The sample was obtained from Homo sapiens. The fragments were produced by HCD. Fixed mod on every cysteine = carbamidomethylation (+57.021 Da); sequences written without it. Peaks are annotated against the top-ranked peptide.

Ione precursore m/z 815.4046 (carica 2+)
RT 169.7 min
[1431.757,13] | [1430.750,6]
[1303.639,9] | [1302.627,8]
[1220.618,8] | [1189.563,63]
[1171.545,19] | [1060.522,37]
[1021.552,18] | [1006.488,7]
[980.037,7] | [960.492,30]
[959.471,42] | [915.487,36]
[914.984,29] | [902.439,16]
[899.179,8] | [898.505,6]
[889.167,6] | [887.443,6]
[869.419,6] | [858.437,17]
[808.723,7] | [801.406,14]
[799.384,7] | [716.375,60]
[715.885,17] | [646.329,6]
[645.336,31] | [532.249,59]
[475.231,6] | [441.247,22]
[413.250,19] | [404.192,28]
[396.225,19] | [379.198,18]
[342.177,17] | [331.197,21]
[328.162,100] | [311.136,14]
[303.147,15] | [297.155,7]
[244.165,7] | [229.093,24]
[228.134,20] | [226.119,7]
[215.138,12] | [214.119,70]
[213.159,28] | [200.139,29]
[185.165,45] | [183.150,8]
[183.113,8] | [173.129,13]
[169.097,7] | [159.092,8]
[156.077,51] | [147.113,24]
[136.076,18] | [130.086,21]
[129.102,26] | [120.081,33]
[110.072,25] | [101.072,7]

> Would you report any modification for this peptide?
None.

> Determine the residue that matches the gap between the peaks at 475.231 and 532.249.
Measured gap 57.018 versus residue mass 57.021: a match to glycine (G).

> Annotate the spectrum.
y1 at 156.077, y2 at 303.147, y3 at 404.192, y4 at 475.231, y5 at 532.249, y6 at 645.336, y7 at 716.375, y8 at 902.439, y9 at 959.471, y10 at 1060.522, y11 at 1189.563, b2 at 214.119, b3 at 328.162, b4 at 441.247, y11-H2O at 1171.545, b3-NH3 at 311.136, a4 at 413.250, NI-CO internal at 200.139, NI internal at 228.134, NN internal at 229.093, NNI internal at 342.177, immonium H at 110.072, immonium F at 120.081, immonium W at 159.092

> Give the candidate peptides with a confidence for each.
VNNIETGWALGATFH, very strong

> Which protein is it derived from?
Nucleoside diphosphate phosphatase ENTPD5 (ENTPD5, O75356), residues 405 to 419.

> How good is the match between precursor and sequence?
The mass error is 0.0 ppm, as the calculated m/z is 815.4046.

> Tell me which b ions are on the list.
b2, b3 and b4.